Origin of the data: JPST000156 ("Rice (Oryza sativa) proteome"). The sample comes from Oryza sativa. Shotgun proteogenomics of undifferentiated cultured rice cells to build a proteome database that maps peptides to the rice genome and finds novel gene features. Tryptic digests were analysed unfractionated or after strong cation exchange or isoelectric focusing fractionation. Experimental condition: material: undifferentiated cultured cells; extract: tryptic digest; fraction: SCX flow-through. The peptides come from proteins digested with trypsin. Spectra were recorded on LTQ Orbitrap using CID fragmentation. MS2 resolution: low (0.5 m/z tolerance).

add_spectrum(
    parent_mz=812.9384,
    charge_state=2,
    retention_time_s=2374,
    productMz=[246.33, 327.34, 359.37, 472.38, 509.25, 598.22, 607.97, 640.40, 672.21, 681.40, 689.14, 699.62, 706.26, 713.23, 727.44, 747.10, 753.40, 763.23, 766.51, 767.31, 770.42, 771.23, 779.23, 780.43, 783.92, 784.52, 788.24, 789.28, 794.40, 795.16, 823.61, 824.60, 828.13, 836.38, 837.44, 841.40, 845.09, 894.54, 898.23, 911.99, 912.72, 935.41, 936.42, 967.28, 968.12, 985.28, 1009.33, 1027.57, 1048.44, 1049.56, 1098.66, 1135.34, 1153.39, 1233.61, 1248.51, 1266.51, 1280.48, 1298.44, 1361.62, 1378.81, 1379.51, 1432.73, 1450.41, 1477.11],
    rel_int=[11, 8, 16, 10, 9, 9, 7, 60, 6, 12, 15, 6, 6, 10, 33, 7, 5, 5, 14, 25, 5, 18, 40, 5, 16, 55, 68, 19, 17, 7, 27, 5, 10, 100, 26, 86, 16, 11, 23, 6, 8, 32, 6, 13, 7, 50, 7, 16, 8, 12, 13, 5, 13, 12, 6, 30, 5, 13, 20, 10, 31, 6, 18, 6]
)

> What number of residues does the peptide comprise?
17 residues long.

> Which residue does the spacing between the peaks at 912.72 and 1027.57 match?
The two peaks differ by 114.85; this matches aspartate (D), residue mass 115.03.

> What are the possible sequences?
- NVIAEADAGGSPALIAR [0.99]

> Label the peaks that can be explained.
[(246.33, "y2"), (327.34, "b3"), (359.37, "y3"), (472.38, "y4"), (509.25, "b5-H2O"), (598.22, "b6"), (640.40, "y6"), (706.26, "y15^2+"), (713.23, "b7"), (727.44, "y7"), (747.10, "y16-H2O^2+"), (766.51, "b8-H2O or y8-H2O"), (767.31, "b8-NH3 or y8-NH3"), (784.52, "y8"), (841.40, "y9"), (894.54, "y10-H2O"), (898.23, "b10"), (912.72, "y10"), (967.28, "b11-H2O"), (968.12, "b11-H2O isotope"), (985.28, "b11"), (1009.33, "y11-H2O"), (1027.57, "y11"), (1098.66, "y12"), (1135.34, "b13-H2O"), (1153.39, "b13"), (1248.51, "b14-H2O"), (1266.51, "b14"), (1280.48, "y14-H2O"), (1298.44, "y14"), (1361.62, "b15-H2O"), (1379.51, "b15"), (1432.73, "b16-H2O")]

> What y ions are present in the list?
y2, y3, y4, y6, y7, y8, y9, y10, y11, y12, y14 and y15.

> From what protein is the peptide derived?
K Homology domain-containing protein (OsJ_25788, A3BNZ2), residues 220 to 236 (not unique: other genes encoding it, 1).